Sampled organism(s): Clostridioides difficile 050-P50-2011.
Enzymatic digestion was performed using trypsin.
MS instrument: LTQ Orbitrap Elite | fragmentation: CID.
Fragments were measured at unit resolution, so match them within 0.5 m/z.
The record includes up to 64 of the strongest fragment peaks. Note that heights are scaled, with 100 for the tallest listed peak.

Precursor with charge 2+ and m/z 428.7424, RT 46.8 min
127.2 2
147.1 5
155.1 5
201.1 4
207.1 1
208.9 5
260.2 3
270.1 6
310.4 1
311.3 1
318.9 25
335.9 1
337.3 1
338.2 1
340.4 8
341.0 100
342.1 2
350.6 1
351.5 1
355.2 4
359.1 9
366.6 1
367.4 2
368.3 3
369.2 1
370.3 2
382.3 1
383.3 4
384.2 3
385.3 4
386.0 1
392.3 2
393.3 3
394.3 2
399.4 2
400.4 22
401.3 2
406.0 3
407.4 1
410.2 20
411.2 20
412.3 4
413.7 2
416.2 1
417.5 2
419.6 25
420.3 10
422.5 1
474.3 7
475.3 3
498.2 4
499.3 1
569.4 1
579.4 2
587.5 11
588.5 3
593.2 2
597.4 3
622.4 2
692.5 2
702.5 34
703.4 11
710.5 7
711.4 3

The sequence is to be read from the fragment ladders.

Converting the precursor at m/z 428.7424 (2+) to neutral mass gives 855.470 Da.

From the C-terminus, the y series, with water plus one proton (19.018) as its origin:
y1 147.1: +128.1 = K/Q
y2 260.2: +113.1 = L/I
y3 359.1: +98.9 = V
y4 474.3: +115.2 = D
y5 587.5: +113.2 = L/I
y6 702.5: +115.0 = D
From the last y ion to the intact peptide (MH+): 154.0 = a gap, perhaps G + P

Starting from a proton (1.007), the b series reads from the N-terminus:
b2 155.1: +154.1 = a gap, perhaps G + P
b3 270.1: +115.0 = D
b4 383.3: +113.2 = L/I
b5 498.2: +114.9 = D
b6 597.4: +99.2 = V
b7 710.5: +113.1 = L/I
Remainder from the last b ion to MH+ minus water: 128.0 = K/Q

Together the steps give <154.1>DLDVL(K/Q), with each open stretch written as its mass. Mass does not tell L from I, so L stands for either.

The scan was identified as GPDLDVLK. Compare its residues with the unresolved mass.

The gap of 154.1 is GP, calculated 154.074.
Whole peptide: calculated 855.470 Da, measured 855.470.

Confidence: very high
Ion assignments: [(147.1, "y1"), (260.2, "y2"), (359.1, "y3"), (474.3, "y4"), (587.5, "y5"), (702.5, "y6"), (400.4, "y7²⁺"), (155.1, "b2"), (270.1, "b3"), (383.3, "b4"), (498.2, "b5"), (597.4, "b6"), (710.5, "b7"), (341.0, "y3-H2O"), (127.2, "a2"), (355.2, "a4"), (419.6, "prec-H2O²⁺"), (475.3, "y4 isotope"), (499.3, "b5 isotope"), (588.5, "y5 isotope"), (703.4, "y6 isotope"), (711.4, "b7 isotope")]